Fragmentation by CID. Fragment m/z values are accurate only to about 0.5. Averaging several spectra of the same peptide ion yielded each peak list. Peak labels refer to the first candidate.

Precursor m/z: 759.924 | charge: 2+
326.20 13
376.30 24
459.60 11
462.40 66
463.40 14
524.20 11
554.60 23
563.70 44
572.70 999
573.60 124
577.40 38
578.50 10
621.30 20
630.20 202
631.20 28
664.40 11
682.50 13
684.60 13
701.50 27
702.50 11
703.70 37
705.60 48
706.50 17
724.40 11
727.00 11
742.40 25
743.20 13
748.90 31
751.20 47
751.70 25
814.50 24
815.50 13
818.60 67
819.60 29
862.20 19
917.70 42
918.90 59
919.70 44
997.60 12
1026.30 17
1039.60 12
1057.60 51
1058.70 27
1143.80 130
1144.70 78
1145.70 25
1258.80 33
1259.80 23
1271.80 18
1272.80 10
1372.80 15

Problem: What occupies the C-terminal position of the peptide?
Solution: Lysine [K].

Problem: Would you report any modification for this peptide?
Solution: No modifications to list.

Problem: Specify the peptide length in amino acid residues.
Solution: A total of 13 residues.

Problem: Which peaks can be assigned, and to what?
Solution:
ion	m/z
y4+	462.40
y5+	577.40
y6+	705.60
y7+	818.60
y8+	917.70
y10+	1143.80
y10++	572.70
y11+	1258.80
y11++	630.20
y12++	703.70
b3+	376.30
b6+	701.50
b7+	814.50
b9+	1057.60
b11+	1271.80
b12+	1372.80
b9-H2O+	1039.60
parent-H2O++	751.20
y4+ isotope	463.40
y5+ isotope	578.50
b6+ isotope	702.50
y6+ isotope	706.50
b7+ isotope	815.50
y7+ isotope	819.60
b9+ isotope	1058.70
y10+ isotope	1144.70
y11+ isotope	1259.80
b11+ isotope	1272.80

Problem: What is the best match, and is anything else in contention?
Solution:
* LFDPEVLKDTLTK (very high, 99%)

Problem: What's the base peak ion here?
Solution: Identity of m/z 572.70: y10++ - the last 10 residues (PEVLKDTLTK), charge 2+.